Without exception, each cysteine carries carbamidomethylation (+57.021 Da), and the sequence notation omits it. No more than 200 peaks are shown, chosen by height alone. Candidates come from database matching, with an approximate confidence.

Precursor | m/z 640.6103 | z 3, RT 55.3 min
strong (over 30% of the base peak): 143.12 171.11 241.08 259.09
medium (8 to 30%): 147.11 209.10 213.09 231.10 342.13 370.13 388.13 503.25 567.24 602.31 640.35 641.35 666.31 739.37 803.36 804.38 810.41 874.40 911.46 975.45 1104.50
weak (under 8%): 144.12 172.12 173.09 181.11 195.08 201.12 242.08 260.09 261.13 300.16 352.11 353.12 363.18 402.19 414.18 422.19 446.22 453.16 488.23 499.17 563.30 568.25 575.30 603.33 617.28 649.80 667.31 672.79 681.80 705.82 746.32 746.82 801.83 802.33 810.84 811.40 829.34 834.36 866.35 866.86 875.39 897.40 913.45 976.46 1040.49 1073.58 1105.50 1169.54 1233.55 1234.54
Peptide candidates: {"AVEEEEEETAHVGM[Oxidation]SEK": "high, 99%"}
Bond coverage: 13 of 16
Precursor neutral mass: 1918.809 Da
Residues whose order the peaks leave open: A1-V2, G13-M14, S15-E16
Fragment ions:
- a2, 143.12
- b2, 171.11
- internal EE-H2O, 241.08
- internal EE, 259.09
- y5, 567.24
- y7, 803.36
- internal EEE-H2O, 370.13
- internal ET, 231.10
- y9-CH4SO, 911.46
- y9, 975.45
- y8, 874.40
- y6, 666.31
- internal EEE, 388.13
- y7-CH4SO, 739.37
- internal ET-H2O, 213.09
- y5-CH4SO, 503.25
- y6-CH4SO, 602.31
- internal AH, 209.10
- y1, 147.11
- y10, 1104.50
- y8-CH4SO, 810.41
- b3, 300.16
- y10 iso1, 1105.50
- y11^2, 617.28
- y11-CH4SO, 1169.54
- y12^2, 681.80
- y9^2, 488.23
- y12-H2O^2, 672.79
- y14^2, 810.84
- y15-NH3^2, 866.86
- y9 iso1, 976.46
- y11, 1233.55
- y6 iso1, 667.31
- internal EE-H2O iso1, 242.08
- y5 iso1, 568.25
- y12-CH4SO^2, 649.80
- y13^2 iso1, 746.82
- y14-H2O^2 iso1, 802.33
- a2 iso1, 144.12
- y7^2, 402.19
- y14-H2O^2, 801.83
- y3, 363.18
- y15-H2O^2, 866.35
- internal AH-CO, 181.11
- internal EE iso1, 260.09
- y13^2, 746.32
- b2 iso1, 172.12
- y4-CH4SO, 446.22
- y3-H2O^2, 173.09

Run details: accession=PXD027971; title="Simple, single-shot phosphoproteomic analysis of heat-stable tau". The study's record names Macaca mulatta and Rattus norvegicus. Sample details: material: dorsolateral prefrontal cortex; time: 7 years of age; age group: young; extract: heat-stable fraction, total lysate (unenriched). Digested with trypsin. MS instrument: Q Exactive.